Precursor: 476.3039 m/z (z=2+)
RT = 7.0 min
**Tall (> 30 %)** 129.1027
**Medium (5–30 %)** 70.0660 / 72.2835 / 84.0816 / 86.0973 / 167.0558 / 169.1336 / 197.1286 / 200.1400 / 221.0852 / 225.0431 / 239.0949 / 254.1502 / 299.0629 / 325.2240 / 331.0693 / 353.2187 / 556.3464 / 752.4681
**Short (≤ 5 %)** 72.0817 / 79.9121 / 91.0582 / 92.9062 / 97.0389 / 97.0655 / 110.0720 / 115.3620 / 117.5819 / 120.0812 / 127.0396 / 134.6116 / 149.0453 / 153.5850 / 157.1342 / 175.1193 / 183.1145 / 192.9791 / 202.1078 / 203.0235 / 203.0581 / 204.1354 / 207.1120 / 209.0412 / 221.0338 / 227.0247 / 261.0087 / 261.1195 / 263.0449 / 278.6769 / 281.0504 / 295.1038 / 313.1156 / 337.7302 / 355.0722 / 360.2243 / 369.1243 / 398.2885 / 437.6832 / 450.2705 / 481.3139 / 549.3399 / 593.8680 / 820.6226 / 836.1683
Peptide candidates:
1) AKPVPVGVKG, 90%
Calculated monoisotopic mass: 950.5913 Da | Cleavages seen: 4 of 9 | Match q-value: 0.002 | Measured neutral mass: 950.593 Da | Order not shown by the fragments: A1-K2, P3-V4, P5-V6, G7-V8, K9-G10
Interpreted peaks: 70.0660: P immonium | 72.0817: V immonium | 84.0816: K-NH3 immonium | 183.1145: b2-NH3+ | 200.1400: b2+ | 204.1354: y2+ | 278.6769: y6++ | 360.2243: y4+ | 556.3464: y6+ | 752.4681: y8+

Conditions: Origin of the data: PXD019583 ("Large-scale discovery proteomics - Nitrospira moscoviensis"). The biological material was derived from Nitrospira moscoviensis. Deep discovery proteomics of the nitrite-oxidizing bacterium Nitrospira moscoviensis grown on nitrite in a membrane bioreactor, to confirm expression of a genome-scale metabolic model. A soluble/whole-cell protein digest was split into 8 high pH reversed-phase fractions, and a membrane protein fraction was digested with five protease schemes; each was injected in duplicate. Sample conditions: strain: M-1; genome: NZ_CP011801.1; material: cells; medium: NOB mineral salts medium with nitrite; setting: membrane bioreactor, steady state; extract: membrane protein fraction (DDM solubilised). Digestion: trypsin. Recorded on Q Exactive.